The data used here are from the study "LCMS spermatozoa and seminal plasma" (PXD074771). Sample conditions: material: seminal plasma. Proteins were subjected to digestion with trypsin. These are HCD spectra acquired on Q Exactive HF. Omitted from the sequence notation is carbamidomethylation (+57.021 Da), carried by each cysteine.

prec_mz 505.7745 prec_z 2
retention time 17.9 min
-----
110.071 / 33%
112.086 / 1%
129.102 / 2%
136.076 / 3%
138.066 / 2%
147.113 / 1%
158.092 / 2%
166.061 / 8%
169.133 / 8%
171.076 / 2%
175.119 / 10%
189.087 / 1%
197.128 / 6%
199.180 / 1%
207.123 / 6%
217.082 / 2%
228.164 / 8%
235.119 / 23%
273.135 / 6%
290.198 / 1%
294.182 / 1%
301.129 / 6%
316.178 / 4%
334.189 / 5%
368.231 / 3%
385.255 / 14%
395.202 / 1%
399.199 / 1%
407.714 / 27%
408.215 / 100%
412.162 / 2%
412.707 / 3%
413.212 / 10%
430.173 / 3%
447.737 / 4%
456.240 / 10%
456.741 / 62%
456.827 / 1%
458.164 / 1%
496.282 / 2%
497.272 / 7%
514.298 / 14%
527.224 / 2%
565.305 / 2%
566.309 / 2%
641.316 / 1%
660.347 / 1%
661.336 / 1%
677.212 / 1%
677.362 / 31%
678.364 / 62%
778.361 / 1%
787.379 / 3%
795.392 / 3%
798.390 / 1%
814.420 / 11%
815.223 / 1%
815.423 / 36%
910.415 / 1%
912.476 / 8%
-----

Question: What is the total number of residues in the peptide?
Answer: A total of 8 residues.

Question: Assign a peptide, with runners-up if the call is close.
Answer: VPHYEPLR (prob. 99%)

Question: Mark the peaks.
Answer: {"H immonium": 110.071, "y5": 677.362, "y6++": 407.714, "y4": 514.298, "y3": 385.255, "y6": 814.420, "y1": 175.119, "y7++": 456.240, "a2": 169.133, "y4-NH3": 497.272, "b2": 197.128, "b3": 334.189, "b3-H2O": 316.178, "int HYE": 430.173, "y3-NH3": 368.231, "Y immonium": 136.076, "int HYE-H2O": 412.162, "y1-NH3": 158.092, "int PHYE": 527.224, "y6-NH3++": 399.199, "R-NH3 immonium": 112.086}